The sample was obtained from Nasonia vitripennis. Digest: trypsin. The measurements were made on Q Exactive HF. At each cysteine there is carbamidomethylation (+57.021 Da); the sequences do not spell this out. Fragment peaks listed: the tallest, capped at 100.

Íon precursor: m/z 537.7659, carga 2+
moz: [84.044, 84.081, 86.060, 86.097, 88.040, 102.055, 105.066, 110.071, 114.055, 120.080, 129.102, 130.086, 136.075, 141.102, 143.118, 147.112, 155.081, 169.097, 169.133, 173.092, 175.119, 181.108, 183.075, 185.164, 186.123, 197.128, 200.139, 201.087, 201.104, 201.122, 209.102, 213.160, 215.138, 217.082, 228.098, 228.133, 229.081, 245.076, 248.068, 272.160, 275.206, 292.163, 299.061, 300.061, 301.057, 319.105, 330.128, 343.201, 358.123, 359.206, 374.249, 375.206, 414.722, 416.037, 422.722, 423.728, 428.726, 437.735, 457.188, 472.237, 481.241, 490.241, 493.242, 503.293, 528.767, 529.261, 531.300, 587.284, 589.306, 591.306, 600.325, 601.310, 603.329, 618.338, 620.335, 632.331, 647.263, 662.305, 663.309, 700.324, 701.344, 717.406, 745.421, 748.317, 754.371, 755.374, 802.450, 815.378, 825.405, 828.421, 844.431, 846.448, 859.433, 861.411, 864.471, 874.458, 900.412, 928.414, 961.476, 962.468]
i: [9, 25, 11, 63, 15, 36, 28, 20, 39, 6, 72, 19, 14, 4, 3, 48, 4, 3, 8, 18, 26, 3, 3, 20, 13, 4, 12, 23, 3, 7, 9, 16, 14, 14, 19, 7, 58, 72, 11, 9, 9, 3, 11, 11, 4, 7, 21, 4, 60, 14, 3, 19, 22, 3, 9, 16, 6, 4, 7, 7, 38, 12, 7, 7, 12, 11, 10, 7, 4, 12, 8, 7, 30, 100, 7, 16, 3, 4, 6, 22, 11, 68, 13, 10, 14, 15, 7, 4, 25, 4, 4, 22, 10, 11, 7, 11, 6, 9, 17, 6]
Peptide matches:
* (+42.01)-ADEVSRPMK, 0.99
Modifications: acetylation on the N-terminus; Mass error: -0.3 ppm; Matched intensity: 56%; Bonds covered: 7 of 8; Taxon: Nasonia vitripennis; Order taken from the database: P7-M8
Ion assignments:
84.044	imm(E-H2O)
84.081	imm(K-NH3)
86.060	a1
88.040	imm(D)
102.055	imm(E)
114.055	b1
129.102	y1-H2O
130.086	y1-NH3
147.112	y1
201.087	a2
217.082	internal DE-CO
229.081	b2
245.076	internal DE
330.128	a3
358.123	b3
359.206	y6++
375.206	y3
414.722	y7-H2O++
423.728	y7++
457.188	b4
472.237	y8-H2O++
481.241	y8++
531.300	y4
600.325	y5-H2O
601.310	y5-NH3
618.338	y5
700.324	b6
717.406	y6
846.448	y7
928.414	b8
961.476	y8